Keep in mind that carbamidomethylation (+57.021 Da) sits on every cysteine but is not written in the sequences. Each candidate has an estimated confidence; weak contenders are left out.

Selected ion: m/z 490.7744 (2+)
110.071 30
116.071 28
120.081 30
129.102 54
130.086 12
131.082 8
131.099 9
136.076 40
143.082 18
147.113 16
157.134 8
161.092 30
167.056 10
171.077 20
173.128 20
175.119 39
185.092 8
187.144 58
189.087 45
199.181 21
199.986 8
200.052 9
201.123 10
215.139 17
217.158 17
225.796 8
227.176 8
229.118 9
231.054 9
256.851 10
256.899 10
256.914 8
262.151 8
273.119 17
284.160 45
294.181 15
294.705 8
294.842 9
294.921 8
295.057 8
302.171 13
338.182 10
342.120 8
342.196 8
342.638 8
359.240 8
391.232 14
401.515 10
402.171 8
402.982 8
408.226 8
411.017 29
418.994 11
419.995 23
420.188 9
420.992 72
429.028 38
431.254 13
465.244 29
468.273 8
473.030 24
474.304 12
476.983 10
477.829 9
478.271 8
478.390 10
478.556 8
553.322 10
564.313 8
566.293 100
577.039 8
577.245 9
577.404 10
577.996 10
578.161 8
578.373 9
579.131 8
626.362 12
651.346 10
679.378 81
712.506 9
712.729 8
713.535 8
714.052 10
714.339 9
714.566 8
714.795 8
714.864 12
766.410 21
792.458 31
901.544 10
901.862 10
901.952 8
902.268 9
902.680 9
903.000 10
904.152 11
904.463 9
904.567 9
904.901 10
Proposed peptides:
1. STIITGNFK (prob. 99%)
Chemical formula: C44H73N11O14
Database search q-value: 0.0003
Taxon: Phaffia rhodozyma
Precursor neutral mass: 979.534 Da
What each peak is: 147.11 y1, 294.18 y2, 408.23 y3, 465.24 y4, 566.29 y5, 679.38 y6, 792.46 y7, 189.09 b2, 302.17 b3, 129.10 y1-H2O, 130.09 y1-NH3, 171.08 b2-H2O, 284.16 b3-H2O, 161.09 a2, 273.12 int(TGN), 420.19 int(TGNF), 120.08 imm(F)

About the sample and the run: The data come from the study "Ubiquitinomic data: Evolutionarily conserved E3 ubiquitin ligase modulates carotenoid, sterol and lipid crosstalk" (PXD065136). Species: Phaffia rhodozyma. The peptides come from proteins digested with trypsin. Mass spectrometer: Q Exactive HF-X. Fragmentation method: HCD.